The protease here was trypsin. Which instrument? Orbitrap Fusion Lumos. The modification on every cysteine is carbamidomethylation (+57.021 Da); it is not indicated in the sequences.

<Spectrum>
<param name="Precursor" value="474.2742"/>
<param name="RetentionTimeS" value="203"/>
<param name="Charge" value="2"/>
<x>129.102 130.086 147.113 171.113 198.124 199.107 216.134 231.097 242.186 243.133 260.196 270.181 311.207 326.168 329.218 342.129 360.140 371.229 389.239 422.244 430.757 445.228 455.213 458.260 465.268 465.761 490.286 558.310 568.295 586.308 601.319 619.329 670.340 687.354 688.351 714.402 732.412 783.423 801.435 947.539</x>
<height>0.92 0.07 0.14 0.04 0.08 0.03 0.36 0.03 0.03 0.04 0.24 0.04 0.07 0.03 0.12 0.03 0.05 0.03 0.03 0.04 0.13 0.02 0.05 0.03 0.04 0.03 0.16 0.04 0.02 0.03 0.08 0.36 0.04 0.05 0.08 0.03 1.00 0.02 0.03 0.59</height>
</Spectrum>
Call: SKIETEIK
Chance of being right: 99%
Mods: none | Calculated monoisotopic mass: 946.5335 Da | Error: +0.4 ppm | Share of listed intensity explained: 94% | Backbone bonds with an ion: 7 of 7 | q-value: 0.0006 | Precursor neutral mass: 946.534 Da | Residues the ladder does not order: none
Ion assignments: 129.10 y1-H2O; 130.09 y1-NH3; 147.11 y1; 198.12 b2-H2O; 199.11 b2-NH3; 216.13 b2; 231.10 internal ET; 242.19 y2-H2O; 243.13 internal IE; 260.20 y2; 311.21 b3-H2O; 329.22 b3; 342.13 internal ETE-H2O; 360.14 internal ETE; 371.23 y3-H2O; 389.24 y3; 422.24 y7-NH3 2+; 430.76 y7 2+; 458.26 b4; 465.27 precursor-H2O 2+; 465.76 precursor-NH3 2+; 490.29 y4; 601.32 y5-H2O; 619.33 y5; 670.34 b6-H2O; 688.35 b6; 714.40 y6-H2O; 732.41 y6; 783.42 b7-H2O; 801.44 b7; 947.54 precursor